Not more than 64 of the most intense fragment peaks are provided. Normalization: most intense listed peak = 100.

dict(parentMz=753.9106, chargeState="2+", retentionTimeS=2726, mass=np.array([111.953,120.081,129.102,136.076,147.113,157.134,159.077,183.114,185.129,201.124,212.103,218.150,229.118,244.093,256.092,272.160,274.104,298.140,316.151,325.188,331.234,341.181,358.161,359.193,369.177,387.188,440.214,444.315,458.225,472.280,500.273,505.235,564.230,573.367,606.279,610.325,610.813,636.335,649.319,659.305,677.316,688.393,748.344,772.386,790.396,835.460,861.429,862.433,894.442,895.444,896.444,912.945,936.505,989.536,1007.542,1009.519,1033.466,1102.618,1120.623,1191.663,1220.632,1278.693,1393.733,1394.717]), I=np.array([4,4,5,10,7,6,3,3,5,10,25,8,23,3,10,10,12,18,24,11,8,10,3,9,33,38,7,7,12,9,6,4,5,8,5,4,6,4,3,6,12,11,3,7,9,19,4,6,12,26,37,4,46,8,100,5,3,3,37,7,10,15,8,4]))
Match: IDSAIATFDELIAK (confident)
Mods: none
Error: +5.9 ppm
From protein: Uncharacterized protein (Celly_0510, F0RA16)
Protein positions: 41-54
Precursor neutral mass: 1505.807 Da
Marked peaks:
120.081: imm. F
129.102: y1-H2O
147.113: y1
157.134: internal AI-CO
159.077: internal SA
185.129: internal AI
201.124: a2
218.150: y2
229.118: b2
256.092: internal DSA-H2O
272.160: internal SAI
274.104: internal DSA
298.140: b3-H2O
316.151: b3
331.234: y3
358.161: internal DEL
359.193: a4
369.177: b4-H2O
387.188: b4
444.315: y4
472.280: a5
500.273: b5
573.367: y5
688.393: y6
835.460: y7
936.505: y8
989.536: y9-H2O
1007.542: y9
1102.618: y10-H2O
1120.623: y10
1191.663: y11
1278.693: y12
1393.733: y13

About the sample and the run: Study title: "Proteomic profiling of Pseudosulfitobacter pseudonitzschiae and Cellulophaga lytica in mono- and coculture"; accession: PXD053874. The study covers Cellulophaga lytica and Pseudosulfitobacter pseudonitzschiae. Sample conditions: material: cells from agar colonies; medium: RMAR agar (1.2% agar). Cleaved with trypsin. Fragmentation by HCD; spectra measured on Orbitrap Exploris 480.